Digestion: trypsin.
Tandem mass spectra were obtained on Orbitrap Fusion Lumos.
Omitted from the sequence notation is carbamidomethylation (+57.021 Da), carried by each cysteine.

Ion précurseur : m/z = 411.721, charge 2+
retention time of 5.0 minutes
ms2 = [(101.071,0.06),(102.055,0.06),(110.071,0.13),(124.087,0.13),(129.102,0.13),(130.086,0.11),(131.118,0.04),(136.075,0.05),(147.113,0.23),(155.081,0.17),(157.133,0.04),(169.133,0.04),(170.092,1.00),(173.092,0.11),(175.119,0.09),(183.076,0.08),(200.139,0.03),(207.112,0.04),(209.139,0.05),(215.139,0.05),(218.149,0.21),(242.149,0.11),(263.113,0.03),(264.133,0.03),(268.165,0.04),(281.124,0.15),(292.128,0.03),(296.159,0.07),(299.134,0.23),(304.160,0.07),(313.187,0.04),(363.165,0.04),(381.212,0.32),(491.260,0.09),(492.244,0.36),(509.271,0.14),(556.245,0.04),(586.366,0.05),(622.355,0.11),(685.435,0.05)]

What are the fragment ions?
101.071 = Q immonium; 102.055 = a1; 129.102 = y1-H2O; 130.086 = y1-NH3; 136.075 = Y immonium; 147.113 = y1; 173.092 = a2; 183.076 = b2-H2O; 200.139 = y2-H2O; 218.149 = y2; 296.159 = b3-H2O; 313.187 = internal-ALQ; 363.165 = internal-QYA; 381.212 = y3; 491.260 = y4-H2O; 492.244 = y4-NH3; 509.271 = y4; 622.355 = y5

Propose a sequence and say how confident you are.
EALQYAK
How sure: 99%
Also possible: n/a

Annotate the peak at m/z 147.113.
At m/z 147.113: y1, corresponding to the last residue (K), charge 1+.

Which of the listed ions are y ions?
y1, y2, y3, y4 and y5.

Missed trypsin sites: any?
Missed sites: 0.